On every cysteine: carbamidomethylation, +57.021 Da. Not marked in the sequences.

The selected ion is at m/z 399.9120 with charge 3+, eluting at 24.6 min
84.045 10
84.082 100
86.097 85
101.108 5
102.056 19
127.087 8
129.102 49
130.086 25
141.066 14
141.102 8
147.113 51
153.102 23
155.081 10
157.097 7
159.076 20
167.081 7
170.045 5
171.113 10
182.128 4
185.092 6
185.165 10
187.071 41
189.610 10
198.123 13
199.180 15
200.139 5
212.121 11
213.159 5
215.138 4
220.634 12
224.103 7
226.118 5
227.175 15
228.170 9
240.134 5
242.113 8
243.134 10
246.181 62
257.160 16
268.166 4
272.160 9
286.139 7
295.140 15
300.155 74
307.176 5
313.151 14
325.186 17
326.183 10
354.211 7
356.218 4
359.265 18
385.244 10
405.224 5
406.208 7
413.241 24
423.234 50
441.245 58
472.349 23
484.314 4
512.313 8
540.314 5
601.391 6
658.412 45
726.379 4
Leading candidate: KAGPSVGELIVK (firm)
Elemental formula: C54H96N14O16
Monoisotopic mass: 1196.7129 Da
Bond coverage: 10 of 11
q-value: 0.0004
Measured neutral mass: 1196.714 Da
Order not shown by the fragments: K1-A2
Marked peaks: y1 (147.11), y2 (246.18), y3 (359.27), y4 (472.35), y5 (601.39), y6 (658.41), b2 (200.14), b3 (257.16), b4 (354.21), b5 (441.25), b6 (540.31), b8 (726.38), y1-H2O (129.10), y1-NH3 (130.09), y2-H2O (228.17), b2-H2O (182.13), b3-NH3 (240.13), b5-H2O (423.23), b5-H2O++ (212.12), a1 (101.11), internal GP-CO (127.09), internal GP (155.08), internal VG (157.10), internal GE-CO (159.08), internal PS-H2O (167.08), internal PS (185.09), internal IV-CO (185.17), internal GE (187.07), internal LI-CO (199.18), internal IV (213.16), internal EL-CO (215.14), internal GPS-H2O (224.10), internal AGP (226.12), internal LI (227.18), internal GPS (242.11), internal EL (243.13), internal VGE (286.14), internal GEL (300.16), internal AGPS (313.15), internal ELI (356.22), internal GELI (413.24), imm E-H2O (84.05), imm K-NH3 (84.08), imm L/I (86.10), imm E (102.06)

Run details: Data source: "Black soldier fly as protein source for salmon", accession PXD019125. Sample from Salmo salar. enzyme=trypsin. Fragment spectra were generated by HCD and measured on Q Exactive.